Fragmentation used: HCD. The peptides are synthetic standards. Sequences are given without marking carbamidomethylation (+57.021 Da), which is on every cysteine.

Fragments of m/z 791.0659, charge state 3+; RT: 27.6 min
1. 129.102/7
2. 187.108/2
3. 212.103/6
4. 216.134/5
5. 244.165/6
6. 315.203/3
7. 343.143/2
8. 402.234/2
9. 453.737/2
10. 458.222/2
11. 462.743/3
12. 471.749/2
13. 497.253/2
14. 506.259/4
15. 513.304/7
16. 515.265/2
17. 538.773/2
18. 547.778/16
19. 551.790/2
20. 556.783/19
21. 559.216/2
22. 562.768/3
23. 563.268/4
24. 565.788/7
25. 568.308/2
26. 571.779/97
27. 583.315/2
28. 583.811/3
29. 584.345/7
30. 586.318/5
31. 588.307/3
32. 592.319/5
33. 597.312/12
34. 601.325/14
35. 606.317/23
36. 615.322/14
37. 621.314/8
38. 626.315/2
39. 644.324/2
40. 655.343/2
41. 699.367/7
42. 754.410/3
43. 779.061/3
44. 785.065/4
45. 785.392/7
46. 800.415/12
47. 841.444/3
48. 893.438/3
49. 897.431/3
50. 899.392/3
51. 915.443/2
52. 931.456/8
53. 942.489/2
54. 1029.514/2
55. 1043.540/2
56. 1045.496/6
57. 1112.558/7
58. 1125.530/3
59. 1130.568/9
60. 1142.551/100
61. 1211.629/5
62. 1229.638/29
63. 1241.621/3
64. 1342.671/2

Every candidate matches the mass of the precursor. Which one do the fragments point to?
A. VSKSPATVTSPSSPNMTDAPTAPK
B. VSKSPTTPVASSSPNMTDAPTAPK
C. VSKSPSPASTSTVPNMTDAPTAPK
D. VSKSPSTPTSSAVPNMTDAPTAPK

C

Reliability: high, 99%
Assignments: y1-H2O at 129.102, b2 at 187.108, internal-PN at 212.103, internal-SK at 216.134, y2 at 244.165, b3 at 315.203, internal-PNM at 343.143, b4 at 402.234, b10-H2O++ at 462.743, b10++ at 471.749, b11-H2O++ at 506.259, y5 at 513.304, b11++ at 515.265, b12-H2O++ at 556.783, internal-PNMTD at 559.216, y11-H2O++ at 562.768, y11-NH3++ at 563.268, b12++ at 565.788, b6-H2O at 568.308, y11++ at 571.779, y6 at 584.345, b6 at 586.318, b13-H2O++ at 606.317, b13++ at 615.322, y12++ at 621.314, y7 at 699.367, b8 at 754.410, p-H2O+++ at 785.065, p-NH3+++ at 785.392, y8 at 800.415, b9 at 841.444, y18++ at 893.438, y9 at 931.456, b10 at 942.489, b11 at 1029.514, y10 at 1045.496, b12-H2O at 1112.558, y11-NH3 at 1125.530, b12 at 1130.568, y11 at 1142.551, b13-H2O at 1211.629, b13 at 1229.638, y12 at 1241.621, y13 at 1342.671